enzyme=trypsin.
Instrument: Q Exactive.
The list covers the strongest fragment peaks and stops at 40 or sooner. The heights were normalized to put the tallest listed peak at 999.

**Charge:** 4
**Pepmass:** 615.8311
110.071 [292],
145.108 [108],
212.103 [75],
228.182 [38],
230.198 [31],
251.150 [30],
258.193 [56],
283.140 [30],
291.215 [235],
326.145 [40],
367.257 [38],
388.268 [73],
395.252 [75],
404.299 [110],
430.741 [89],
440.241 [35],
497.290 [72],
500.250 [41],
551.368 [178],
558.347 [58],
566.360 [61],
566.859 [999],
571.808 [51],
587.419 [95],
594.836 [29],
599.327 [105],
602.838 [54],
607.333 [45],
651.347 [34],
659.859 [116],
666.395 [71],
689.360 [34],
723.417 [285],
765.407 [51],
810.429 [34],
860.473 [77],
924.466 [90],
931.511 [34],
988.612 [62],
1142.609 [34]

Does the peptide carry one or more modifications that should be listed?
Yes, the peptide carries an iTRAQ 4-plex tag on the N-terminus, an iTRAQ 4-plex tag on K5 and an iTRAQ 4-plex tag on K18.

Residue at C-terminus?
K = lysine.

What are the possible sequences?
(itraq4)-LHPDK(itraq4)NPNNPNAHGDFLK(itraq4)
Certainty: 0.99

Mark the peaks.
H immonium = 110.07 | intact tag = 145.11 | internal NP = 212.10 | a1 = 230.20 | b1 = 258.19 | internal PNA = 283.14 | y1 = 291.22 | internal NPN = 326.15 | a2 = 367.26 | b2 = 395.25 | y2 = 404.30 | y6++ = 430.74 | b9+++ = 440.24 | b6++ = 497.29 | y3 = 551.37 | y9++ = 571.81 | internal PDK(itraq4)N = 599.33 | b8++ = 602.84 | b4 = 607.33 | b9-NH3++ = 651.35 | b9++ = 659.86 | y4 = 666.40 | y16+++ = 689.36 | y5 = 723.42 | b11++ = 765.41 | y6 = 860.47 | y7 = 931.51 | y9 = 1142.61

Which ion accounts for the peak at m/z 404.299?
Peak at m/z 404.299, assigned y2: the last 2 residues (LK), charge 1+.

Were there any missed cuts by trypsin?
The enzyme failed to cut after K5, giving a count of 1.